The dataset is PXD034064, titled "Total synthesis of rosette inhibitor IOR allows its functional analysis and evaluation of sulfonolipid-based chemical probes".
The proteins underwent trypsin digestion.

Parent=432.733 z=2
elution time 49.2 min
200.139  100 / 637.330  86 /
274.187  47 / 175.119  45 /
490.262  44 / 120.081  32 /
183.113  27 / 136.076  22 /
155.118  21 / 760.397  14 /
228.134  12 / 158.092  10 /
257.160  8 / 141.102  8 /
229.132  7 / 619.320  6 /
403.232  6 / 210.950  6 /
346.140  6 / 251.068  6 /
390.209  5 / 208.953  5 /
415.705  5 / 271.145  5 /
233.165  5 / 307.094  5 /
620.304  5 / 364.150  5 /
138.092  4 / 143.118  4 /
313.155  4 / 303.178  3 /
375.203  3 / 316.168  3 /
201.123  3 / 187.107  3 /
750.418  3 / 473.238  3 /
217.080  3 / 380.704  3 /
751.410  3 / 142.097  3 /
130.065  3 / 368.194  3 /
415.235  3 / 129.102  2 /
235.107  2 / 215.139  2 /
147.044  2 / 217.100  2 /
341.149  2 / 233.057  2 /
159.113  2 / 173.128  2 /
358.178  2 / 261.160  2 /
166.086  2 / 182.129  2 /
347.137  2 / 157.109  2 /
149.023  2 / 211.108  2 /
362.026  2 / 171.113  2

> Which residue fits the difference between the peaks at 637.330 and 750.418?
The gap amounts to 113.088; the matching residue is leucine or isoleucine (L/I) at residue mass 113.084.

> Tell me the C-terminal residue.
Arginine (R)

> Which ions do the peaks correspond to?
175.119,y(1)
274.187,y(2)
403.232,y(3)
490.262,y(4)
637.330,y(5)
750.418,y(6)
228.134,b(2)
375.203,b(3)
157.109,y(1)-H2O
158.092,y(1)-NH3
257.160,y(2)-NH3
473.238,y(4)-NH3
619.320,y(5)-H2O
620.304,y(5)-NH3
211.108,b(2)-NH3
358.178,b(3)-NH3
200.139,a(2)
217.080,int SE
233.165,int LF-CO
235.107,int FS
261.160,int LF
346.140,int FSE-H2O
364.150,int FSE
120.081,Imm-F

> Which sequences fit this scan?
- NLFSEVR: 0.99

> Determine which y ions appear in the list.
y1, y2, y3, y4, y5 and y6.

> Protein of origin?
Proliferation-associated protein 2G4 (PTSG_06665, F2UFN0, Salpingoeca rosetta), residues 260 to 266.

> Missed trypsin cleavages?
No, none.

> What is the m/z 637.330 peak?
The peak at m/z 637.330 belongs to y(5), i.e. the last 5 residues (FSEVR), charge 1+.